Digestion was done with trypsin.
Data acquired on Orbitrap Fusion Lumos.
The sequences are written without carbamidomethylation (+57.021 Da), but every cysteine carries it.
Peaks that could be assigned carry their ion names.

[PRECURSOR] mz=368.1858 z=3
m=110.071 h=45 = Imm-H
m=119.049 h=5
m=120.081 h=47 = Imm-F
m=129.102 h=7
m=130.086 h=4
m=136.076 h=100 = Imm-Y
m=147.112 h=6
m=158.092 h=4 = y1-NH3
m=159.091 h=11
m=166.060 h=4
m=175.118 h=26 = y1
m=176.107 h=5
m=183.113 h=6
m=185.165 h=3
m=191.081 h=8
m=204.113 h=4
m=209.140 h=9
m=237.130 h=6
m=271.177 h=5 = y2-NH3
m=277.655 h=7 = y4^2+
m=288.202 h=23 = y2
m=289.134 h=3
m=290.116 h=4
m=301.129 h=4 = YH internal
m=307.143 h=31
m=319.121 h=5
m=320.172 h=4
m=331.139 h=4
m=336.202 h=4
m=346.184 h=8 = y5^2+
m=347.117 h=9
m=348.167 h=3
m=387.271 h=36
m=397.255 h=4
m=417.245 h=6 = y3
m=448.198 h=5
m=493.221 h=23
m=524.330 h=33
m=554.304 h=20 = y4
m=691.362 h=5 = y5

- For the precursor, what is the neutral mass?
  In daltons, 1101.536, from (m/z − 1.00728) × 3.

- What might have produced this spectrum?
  {"FTYHHELR": "99%"}